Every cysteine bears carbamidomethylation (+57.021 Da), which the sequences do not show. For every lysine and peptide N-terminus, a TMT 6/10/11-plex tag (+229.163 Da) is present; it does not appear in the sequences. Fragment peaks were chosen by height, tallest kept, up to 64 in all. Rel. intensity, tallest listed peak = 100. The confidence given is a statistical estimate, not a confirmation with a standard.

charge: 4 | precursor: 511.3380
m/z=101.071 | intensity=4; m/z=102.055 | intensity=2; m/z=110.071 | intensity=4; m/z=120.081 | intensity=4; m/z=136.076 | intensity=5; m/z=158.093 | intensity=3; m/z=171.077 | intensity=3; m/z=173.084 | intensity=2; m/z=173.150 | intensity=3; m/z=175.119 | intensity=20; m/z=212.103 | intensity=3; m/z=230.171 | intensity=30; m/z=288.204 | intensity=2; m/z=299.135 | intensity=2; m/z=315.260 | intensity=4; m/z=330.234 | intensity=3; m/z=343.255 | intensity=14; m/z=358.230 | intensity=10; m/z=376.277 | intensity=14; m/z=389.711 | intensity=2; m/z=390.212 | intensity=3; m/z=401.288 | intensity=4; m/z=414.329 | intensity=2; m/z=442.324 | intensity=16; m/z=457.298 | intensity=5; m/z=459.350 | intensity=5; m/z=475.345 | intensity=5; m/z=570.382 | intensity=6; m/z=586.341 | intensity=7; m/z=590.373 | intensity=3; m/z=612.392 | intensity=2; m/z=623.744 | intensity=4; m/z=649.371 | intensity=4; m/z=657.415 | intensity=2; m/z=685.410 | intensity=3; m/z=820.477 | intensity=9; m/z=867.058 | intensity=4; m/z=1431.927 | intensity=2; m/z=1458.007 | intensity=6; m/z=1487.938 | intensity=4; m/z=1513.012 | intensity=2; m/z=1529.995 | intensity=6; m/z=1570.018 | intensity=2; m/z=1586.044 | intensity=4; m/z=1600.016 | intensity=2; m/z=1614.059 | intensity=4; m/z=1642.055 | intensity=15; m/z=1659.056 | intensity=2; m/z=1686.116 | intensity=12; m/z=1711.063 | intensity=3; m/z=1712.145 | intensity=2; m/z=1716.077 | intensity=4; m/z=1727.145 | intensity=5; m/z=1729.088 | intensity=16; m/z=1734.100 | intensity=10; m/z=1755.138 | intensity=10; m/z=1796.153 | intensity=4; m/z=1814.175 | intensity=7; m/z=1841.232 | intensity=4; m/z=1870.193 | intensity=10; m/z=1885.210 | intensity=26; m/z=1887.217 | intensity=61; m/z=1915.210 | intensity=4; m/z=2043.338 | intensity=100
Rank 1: QVEVLKKELLR
Probability correct: 0.99
Next best: -
PTMs: only the fixed ones
Calculated mass: 2041.3232 Da
Matched intensity: 25%
Bond coverage: 8 of 10
From protein: Cingulin (CGN, Q9P2M7)
Position in protein: 626-636
Neutral mass: 2041.323 Da
Order not fixed by the main ion series: L5-K7
Ion assignments: y1 at 175.12, y2 at 288.20, y3 at 401.29, y9 at 1586.04, b1 at 358.23, b2 at 457.30, b3 at 586.34, b4 at 685.41, b7 at 1513.01, b8 at 1642.06, b9 at 1755.14, y1-NH3 at 158.09, a1 at 330.23, a4 at 657.42, a8 at 1614.06, a9 at 1727.15, imm Q at 101.07, imm E at 102.06, tag ion at 230.17

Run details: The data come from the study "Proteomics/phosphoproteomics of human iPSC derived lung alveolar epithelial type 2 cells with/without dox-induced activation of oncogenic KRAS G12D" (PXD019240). This sample is of Homo sapiens origin. Sample conditions: strain: iPSC line with NKX2-1 GFP and SFTPC tdTomato reporters; material: iPSC-derived alveolar epithelial type 2 cells; genotype: doxycycline-inducible KRAS G12D in AAVS1; extract: whole proteome; tmt mix: doxycycline vs vehicle. The proteins had been digested by trypsin. The mass spectrometer was Q Exactive HF-X. Processing: isotope clusters collapsed and converted to charge 1; other peaks left as measured.